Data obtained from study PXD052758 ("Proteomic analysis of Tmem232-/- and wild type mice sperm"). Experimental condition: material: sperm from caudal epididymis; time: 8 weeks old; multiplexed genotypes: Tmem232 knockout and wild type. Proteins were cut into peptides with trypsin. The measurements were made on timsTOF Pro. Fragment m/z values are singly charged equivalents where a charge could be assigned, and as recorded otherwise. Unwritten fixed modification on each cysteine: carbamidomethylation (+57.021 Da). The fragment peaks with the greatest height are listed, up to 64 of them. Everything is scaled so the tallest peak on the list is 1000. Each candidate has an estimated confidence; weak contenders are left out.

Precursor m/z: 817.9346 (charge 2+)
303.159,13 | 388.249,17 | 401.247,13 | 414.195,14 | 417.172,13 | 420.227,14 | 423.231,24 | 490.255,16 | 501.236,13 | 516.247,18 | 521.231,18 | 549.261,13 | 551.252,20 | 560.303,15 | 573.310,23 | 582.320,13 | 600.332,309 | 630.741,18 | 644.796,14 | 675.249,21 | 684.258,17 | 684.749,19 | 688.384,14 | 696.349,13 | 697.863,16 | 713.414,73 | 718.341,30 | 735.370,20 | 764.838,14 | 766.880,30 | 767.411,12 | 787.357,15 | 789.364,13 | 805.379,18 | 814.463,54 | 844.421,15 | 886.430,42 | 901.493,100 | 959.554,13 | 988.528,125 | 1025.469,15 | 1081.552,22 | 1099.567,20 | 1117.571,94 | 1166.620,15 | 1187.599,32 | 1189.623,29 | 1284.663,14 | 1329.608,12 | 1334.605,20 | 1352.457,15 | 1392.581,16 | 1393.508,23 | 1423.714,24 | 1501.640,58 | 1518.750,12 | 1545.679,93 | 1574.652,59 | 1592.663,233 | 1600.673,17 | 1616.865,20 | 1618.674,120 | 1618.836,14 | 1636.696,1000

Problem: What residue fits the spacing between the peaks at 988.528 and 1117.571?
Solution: It works out to 129.043, which fits glutamate (E) (residue mass 129.043).

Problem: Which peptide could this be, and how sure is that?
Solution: VLSFAESSTIPDIQK (99%)

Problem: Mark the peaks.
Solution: 388.249: y3, 582.320: y5-H2O, 600.332: y5, 713.414: y6, 814.463: y7, 901.493: y8, 988.528: y9, 1099.567: y10-H2O, 1117.571: y10, 1518.750: y14-NH3

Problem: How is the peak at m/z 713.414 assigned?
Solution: m/z 713.414 is assigned as y6, that is, the last 6 residues (IPDIQK), charge 1+.

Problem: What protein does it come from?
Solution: Armadillo repeat-containing protein 3 (Armc3, A2AU72), residues 279 to 293.

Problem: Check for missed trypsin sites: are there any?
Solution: No.